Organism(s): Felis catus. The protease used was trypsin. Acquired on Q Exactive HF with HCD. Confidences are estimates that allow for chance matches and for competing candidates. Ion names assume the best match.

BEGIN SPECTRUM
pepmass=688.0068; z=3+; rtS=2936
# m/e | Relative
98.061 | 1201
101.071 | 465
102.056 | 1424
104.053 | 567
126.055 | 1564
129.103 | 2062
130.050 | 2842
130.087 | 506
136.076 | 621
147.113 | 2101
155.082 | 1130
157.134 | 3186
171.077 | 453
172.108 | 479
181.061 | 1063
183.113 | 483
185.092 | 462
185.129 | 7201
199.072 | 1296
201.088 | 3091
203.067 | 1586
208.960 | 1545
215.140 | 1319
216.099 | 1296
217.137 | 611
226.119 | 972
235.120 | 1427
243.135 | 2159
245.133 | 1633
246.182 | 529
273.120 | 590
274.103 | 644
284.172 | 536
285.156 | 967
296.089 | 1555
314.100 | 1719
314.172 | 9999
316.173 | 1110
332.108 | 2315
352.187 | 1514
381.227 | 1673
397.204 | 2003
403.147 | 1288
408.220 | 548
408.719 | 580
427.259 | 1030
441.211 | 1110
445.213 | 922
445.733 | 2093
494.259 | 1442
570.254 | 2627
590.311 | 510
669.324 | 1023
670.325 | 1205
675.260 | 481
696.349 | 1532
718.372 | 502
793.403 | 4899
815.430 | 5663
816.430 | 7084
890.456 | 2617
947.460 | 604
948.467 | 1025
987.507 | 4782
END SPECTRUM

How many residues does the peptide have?
20 residues in total.

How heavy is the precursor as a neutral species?
In daltons, 2060.999, from (m/z − 1.00728) × 3.

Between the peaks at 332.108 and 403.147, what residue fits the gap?
The difference is 71.039, which corresponds to alanine (A), residue mass 71.037.

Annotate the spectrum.
y1 at 147.11 | y2 at 284.17 | y3 at 381.23 | y6 at 696.35 | y7 at 793.40 | y7^2+ at 397.20 | y8 at 890.46 | y8^2+ at 445.73 | y9 at 987.51 | y9^2+ at 494.26 | b1 at 130.05 | b3 at 332.11 | b4 at 403.15 | b7 at 675.26 | y1-18 at 129.10 | y1-17 at 130.09 | b2-18 at 199.07 | b3-18 at 314.10 | a1 at 102.06 | SQG internal at 273.12 | SDA internal at 274.10 | QGV internal at 285.16 | Q immonium at 101.07 | M immonium at 104.05

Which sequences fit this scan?
[+42.0106]-SSDASQGVVTTPPPPSMPHK (99%)
Probable second peptide in the scan: IAELMPGASGAEVK, charge 2, m/z 686.86; its peaks: b2 at 185.13 | y2 at 246.18 | b3 at 314.17 | b4 at 427.26 | y6 at 590.31 | y8 at 718.37 | y9 at 815.43